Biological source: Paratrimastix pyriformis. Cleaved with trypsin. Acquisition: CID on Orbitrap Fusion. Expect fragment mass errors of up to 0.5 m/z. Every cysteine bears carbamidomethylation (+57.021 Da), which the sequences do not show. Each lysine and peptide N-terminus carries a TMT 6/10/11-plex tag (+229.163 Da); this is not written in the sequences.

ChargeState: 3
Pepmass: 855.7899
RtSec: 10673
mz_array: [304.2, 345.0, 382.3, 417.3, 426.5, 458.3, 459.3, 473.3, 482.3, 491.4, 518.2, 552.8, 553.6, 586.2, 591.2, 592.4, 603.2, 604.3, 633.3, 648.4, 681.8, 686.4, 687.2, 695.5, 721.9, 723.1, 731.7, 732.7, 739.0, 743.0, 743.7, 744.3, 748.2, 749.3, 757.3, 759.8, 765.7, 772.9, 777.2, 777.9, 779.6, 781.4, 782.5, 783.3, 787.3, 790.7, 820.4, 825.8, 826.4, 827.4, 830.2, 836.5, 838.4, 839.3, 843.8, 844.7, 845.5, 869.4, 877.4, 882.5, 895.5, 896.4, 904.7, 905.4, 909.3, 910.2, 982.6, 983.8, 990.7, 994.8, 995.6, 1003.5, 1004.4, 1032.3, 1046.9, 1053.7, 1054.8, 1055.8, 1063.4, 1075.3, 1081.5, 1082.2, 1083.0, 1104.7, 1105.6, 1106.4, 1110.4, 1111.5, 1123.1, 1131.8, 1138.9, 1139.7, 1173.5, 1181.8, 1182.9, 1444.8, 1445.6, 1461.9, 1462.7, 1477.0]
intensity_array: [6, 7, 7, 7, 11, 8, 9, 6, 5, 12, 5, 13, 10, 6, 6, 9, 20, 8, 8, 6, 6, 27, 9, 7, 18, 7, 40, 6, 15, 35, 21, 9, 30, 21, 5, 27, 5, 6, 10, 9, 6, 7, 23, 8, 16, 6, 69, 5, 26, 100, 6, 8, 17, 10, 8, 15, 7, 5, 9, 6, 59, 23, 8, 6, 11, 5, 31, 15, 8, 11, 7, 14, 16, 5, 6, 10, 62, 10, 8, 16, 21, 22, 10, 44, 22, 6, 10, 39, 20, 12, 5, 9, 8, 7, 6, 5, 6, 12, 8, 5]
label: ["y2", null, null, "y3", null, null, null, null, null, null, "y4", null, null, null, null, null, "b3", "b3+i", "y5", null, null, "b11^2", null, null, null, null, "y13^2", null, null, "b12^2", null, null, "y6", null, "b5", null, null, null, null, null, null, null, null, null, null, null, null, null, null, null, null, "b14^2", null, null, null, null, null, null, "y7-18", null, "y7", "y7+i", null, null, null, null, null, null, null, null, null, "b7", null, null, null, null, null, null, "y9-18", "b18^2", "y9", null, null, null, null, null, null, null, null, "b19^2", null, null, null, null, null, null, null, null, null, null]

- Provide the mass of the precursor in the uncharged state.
  2564.348 Da, calculated as (m/z − 1.00728) × 3.

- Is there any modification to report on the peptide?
  No reportable modification.

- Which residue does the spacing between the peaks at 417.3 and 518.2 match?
  The interval measures 100.9 and matches threonine (T), residue mass 101.0.

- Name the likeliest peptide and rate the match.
  EMLPGFVTPLGLSVFDDTIER (prob. 99%)

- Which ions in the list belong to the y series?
  y2, y3, y4, y5, y6, y7, y9 and y13.

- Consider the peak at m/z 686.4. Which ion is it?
  The annotation at m/z 686.4 is b11^2, which stands for the first 11 residues (EMLPGFVTPLG), charge 2+.

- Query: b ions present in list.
  b3, b5, b7, b11, b12, b14, b18 and b19.